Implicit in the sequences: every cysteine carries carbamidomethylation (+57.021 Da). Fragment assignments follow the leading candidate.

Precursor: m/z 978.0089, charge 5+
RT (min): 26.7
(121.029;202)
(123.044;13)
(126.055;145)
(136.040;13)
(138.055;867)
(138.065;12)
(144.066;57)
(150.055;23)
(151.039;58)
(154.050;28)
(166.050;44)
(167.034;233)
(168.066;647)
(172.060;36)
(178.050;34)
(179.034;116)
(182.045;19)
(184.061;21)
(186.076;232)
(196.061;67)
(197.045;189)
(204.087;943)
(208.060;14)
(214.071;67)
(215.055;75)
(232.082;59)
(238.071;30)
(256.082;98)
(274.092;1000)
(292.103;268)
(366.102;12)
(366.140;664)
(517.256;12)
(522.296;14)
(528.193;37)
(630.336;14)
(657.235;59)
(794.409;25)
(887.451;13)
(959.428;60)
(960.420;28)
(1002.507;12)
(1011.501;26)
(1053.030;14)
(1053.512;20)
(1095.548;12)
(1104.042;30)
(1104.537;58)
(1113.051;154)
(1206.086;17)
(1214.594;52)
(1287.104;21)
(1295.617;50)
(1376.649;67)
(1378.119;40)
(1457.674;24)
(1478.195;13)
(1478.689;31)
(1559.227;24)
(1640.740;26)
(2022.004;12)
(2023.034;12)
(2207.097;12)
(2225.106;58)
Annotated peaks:
204.087,ox HexNAc
138.055,ox HexNAc fragment
366.140,ox HexHexNAc
168.066,ox HexNAc-2H2O
186.076,ox HexNAc-H2O
1113.051,Y1²⁺
1376.649,Y4²⁺
2225.106,Y1
144.066,ox HexNAc fragment
1214.594,Y2²⁺
1295.617,Y3²⁺
528.193,ox Hex2HexNAc
794.409,y7
1457.674,Y5²⁺
522.296,y4
630.336,b5
887.451,b7
2022.004,Y0
517.256,b4
Proposed peptide: ELHHLQEQNVSNAFLDK plus an N-glycan near 2864 Da; its composition is open
Conf.: 90%

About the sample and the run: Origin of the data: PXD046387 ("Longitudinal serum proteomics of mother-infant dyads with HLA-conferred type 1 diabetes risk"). Species of origin: Homo sapiens. Conditions of this sample: material: serum; clinical group: HLA-conferred type 1 diabetes risk; time: time of delivery. Proteins were subjected to digestion with trypsin. Note that the data were acquired on Q Exactive HF with HCD fragmentation.